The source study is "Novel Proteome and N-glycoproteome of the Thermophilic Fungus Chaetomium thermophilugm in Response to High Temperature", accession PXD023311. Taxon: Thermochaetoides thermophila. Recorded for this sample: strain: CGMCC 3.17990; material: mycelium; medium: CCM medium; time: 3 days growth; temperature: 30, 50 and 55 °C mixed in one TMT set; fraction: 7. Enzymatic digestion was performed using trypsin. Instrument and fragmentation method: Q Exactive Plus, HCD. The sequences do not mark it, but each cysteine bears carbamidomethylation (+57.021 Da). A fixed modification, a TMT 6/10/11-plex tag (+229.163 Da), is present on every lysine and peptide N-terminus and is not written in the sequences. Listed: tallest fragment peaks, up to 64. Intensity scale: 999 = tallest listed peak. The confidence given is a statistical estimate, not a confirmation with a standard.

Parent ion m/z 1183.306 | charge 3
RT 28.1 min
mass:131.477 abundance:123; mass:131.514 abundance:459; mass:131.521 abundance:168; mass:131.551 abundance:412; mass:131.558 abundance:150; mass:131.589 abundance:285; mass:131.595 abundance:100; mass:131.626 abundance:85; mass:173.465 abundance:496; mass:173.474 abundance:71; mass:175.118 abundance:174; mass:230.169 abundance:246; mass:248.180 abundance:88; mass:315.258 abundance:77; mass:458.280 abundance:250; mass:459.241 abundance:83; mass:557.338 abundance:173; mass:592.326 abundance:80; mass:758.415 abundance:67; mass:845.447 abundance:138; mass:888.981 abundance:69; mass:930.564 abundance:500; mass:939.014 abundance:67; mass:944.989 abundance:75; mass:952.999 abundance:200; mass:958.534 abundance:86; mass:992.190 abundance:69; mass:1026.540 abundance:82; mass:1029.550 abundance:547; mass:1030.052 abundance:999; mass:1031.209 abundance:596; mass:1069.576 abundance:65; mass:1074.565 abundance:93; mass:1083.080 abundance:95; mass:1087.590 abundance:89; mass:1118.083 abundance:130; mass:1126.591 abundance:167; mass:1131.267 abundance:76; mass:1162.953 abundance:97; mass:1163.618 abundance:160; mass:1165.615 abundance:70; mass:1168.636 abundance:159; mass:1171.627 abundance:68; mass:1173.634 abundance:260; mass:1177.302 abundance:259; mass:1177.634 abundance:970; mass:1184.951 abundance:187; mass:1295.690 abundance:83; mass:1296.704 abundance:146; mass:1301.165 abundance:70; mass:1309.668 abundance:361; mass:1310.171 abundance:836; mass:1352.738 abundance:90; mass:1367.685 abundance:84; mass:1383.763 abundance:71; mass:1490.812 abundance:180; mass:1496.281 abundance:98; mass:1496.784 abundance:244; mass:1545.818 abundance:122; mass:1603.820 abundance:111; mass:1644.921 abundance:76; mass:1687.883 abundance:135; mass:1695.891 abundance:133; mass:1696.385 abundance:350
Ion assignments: 1030.052 = y18^2+ iso1 | 1177.634 = precursor-17^3+ | 1310.171 = y24^2+ iso1 | 1029.550 = y18^2+ | 930.564 = b4 | 1309.668 = y24^2+ | 1177.302 = precursor-18^3+ | 458.280 = b2 | 230.169 = tag ion | 1496.784 = b23^2+ iso1 | 952.999 = b13^2+ | 1490.812 = b10 | 175.118 = y1 | 557.338 = y5 | 1126.591 = b16^2+ | 1296.704 = y12 | 845.447 = y8 | 1118.083 = b16-17^2+ | 1545.818 = y26^2+ | 1496.281 = b23^2+ | 1083.080 = b15^2+ | 1074.565 = b15-17^2+ | 1087.590 = b6-17 | 958.534 = y9 | 1295.690 = b19^2+ | 1026.540 = b14^2+ | 592.326 = y11^2+ | 315.258 = a1 | 1383.763 = y13 | 1165.615 = y11-18 | 1301.165 = y24-17^2+ | 758.415 = y7 | 1069.576 = y10-17
First choice: LDKDSSGTIDREEFLSLPQISSNPLATR - 90%
Modified residues: only the fixed ones; Molecular formula: C148[13C]8H257N39[15N]2O52; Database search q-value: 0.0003; Source protein: Calcineurin subunit B (CTHT_0067720, G0SGV6); Protein's organism: Chaetomium thermophilum; Order taken from the database: L1-D2, K3-D4, S5-D10, R11-E13, P18-Q19, S22-N23, P24-T27